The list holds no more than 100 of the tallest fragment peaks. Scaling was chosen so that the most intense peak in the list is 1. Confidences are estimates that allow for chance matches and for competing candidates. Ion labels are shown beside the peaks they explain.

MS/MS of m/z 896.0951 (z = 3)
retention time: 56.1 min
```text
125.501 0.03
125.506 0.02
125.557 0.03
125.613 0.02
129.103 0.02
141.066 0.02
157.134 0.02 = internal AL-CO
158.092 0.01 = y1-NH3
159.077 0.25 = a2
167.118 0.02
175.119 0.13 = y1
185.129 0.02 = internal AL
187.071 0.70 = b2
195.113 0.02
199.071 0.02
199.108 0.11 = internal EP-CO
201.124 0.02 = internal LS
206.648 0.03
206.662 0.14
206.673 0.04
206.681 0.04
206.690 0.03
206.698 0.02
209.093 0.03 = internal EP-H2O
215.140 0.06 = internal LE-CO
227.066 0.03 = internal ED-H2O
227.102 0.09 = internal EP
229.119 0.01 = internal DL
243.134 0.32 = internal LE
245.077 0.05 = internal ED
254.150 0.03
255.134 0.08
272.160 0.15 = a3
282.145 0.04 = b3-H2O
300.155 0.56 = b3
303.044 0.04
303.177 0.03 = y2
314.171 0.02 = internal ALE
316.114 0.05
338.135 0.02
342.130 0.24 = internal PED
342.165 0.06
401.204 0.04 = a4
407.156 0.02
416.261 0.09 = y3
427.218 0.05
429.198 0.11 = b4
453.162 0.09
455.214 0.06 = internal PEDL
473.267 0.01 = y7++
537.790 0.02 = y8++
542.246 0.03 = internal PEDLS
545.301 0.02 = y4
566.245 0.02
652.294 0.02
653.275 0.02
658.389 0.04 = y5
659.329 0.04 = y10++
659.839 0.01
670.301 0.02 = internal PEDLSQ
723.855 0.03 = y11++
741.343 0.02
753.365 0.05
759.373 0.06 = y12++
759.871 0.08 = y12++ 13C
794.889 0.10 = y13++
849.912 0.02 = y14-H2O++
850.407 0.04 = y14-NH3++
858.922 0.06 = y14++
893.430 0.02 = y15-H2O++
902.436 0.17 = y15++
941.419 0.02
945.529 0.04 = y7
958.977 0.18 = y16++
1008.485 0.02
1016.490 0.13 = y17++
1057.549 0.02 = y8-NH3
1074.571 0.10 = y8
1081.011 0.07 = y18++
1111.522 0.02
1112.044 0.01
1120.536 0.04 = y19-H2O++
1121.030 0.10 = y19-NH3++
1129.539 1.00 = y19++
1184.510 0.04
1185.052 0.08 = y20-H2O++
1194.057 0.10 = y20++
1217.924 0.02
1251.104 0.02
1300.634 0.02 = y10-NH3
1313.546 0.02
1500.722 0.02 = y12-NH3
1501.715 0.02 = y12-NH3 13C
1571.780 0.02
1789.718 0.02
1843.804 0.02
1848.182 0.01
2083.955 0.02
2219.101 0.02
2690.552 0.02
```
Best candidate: DALEPEDLSQAAEQDEMRLELQR
Estimated probability: 0.99
Other contenders: none in contention
Mods: none | Elemental formula: C110H180N32O44S | Monoisotopic mass: 2685.2552 Da | Backbone bonds with an ion: 19 of 22 | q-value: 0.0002 | Taxon: Homo sapiens | Neutral mass: 2685.263 Da

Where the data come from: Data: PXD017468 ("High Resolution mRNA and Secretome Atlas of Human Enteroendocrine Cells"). Organism(s): Homo sapiens. Human gut organoids were induced to form enteroendocrine cells by transient NEUROG3 expression to map the hormones and peptides these cells secrete. Conditioned media from forskolin-stimulated organoids were split by a 10 kDa filter, and the endogenous peptide filtrate was analysed by LC-MS. Ileal enteroendocrine organoid secretomes are compared with control organoids in triplicate. The proteins were cleaved with trypsin. MS instrument: Q Exactive HF | fragmentation: HCD.